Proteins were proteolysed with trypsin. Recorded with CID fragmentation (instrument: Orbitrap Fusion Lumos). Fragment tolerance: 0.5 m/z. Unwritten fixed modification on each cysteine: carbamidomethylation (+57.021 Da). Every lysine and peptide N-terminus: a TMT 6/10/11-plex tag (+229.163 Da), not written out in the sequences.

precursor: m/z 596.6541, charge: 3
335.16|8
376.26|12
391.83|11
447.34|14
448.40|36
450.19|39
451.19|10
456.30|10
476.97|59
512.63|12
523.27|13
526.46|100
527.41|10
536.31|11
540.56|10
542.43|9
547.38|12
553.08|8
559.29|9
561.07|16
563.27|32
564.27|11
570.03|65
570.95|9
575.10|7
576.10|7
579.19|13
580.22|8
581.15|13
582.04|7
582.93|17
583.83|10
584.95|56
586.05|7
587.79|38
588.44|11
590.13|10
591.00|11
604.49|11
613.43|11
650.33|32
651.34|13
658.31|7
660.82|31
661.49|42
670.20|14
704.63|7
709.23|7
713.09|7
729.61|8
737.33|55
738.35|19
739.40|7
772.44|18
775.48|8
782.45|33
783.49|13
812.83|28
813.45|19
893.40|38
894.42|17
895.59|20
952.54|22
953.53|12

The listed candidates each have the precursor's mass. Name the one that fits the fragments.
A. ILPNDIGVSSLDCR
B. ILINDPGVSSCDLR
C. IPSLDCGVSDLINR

A

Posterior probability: 99%
Annotation:
335.16	y2
447.34	y8++
450.19	y3
451.19	y3 13C
456.30	b2
476.97	b7++
526.46	b8++
563.27	y4
564.27	y4 13C
570.03	b9++
591.00	precursor-H2O+++
604.49	b10-H2O++
613.43	b10++
650.33	y5
651.34	y5 13C
670.20	b11++
737.33	y6
738.35	y6 13C
782.45	b5
783.49	b5 13C
893.40	y8
894.42	y8 13C
895.59	b6
952.54	b7
953.53	b7 13C